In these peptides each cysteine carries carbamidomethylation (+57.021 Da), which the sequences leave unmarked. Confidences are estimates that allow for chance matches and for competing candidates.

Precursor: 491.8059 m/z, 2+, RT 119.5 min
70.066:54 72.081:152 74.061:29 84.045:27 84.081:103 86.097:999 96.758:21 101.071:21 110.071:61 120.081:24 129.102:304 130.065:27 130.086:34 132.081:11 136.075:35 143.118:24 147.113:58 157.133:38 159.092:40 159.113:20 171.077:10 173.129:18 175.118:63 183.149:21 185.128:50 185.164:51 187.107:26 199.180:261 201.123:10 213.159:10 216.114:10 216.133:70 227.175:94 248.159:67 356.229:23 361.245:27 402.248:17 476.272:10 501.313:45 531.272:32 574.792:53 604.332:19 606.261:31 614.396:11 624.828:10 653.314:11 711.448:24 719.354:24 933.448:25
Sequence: IASPIVVQR 0.99
Modifications: none
Elemental formula: C44H79N13O12
Explained intensity: 49%
Cleavages seen: 6 of 8
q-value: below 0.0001
From protein: O-phosphoseryl-tRNA(Sec) selenium transferase (TRIADDRAFT_50605, B3S364)
Protein positions: 79-87
Measured neutral mass: 981.597 Da
Order not fixed by the main ion series: I1-A2, V7-Q8
Peak identities: {"70.07": "imm. P", "72.08": "imm. V", "84.05": "imm. Q-NH3", "86.10": "imm. L/I", "101.07": "imm. Q", "157.13": "a2", "175.12": "y1", "185.13": "b2", "185.16": "internal-IV-CO", "213.16": "internal-IV", "356.23": "y6^2+", "402.25": "y3", "501.31": "y4", "614.40": "y5", "711.45": "y6"}
Apparently also in the isolation window: LLVSKDVDQDITK/3 at m/z 491.94, with y1 147.11, b2 227.18, y2 248.16, y3 361.25, y4 476.27, y5 604.33, y6 719.35, y8 933.45

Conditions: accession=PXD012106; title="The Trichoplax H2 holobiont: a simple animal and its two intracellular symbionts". Taxon: Trichoplax sp. H2. Enzyme used for proteolysis: trypsin. Instrument: Q Exactive (fragmentation by HCD).